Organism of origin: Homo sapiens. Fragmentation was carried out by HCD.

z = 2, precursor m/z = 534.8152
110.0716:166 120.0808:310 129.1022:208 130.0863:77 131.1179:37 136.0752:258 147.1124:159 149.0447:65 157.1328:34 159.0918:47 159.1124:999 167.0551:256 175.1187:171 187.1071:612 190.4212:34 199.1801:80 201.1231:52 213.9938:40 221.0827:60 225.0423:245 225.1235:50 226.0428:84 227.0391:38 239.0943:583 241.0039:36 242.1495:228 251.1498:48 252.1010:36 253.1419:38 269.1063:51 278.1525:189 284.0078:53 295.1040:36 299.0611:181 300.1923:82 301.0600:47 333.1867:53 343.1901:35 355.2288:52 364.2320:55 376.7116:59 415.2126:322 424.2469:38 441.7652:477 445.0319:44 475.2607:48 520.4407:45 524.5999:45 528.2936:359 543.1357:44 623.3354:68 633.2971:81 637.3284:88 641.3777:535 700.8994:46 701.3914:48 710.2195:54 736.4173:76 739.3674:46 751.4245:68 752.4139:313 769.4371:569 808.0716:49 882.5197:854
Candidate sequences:
1. SVIQLLHMK (confidence 0.99)
PTMs: none
Formula: C48H85N13O12S
Calculated monoisotopic mass: 1067.6161 Da
Error: -0.3 ppm
Explained intensity: 62%
Cleavages seen: 7 of 8
Fragment ions: {"y(1)": 147.1124, "y(2)": 278.1525, "y(3)": 415.2126, "y(4)": 528.2936, "y(5)": 641.3777, "y(6)": 769.4371, "y(7)": 882.5197, "y(7)++": 441.7652, "b(2)": 187.1071, "b(3)": 300.1923, "y(1)-H2O": 129.1022, "y(1)-NH3": 130.0863, "y(6)-NH3": 752.4139, "y(6)-NH3++": 376.7116, "a(2)": 159.1124, "int. IQ": 242.1495, "int. LH": 251.1498, "int. HM": 269.1063, "int. LLH": 364.2320, "imm. H": 110.0716}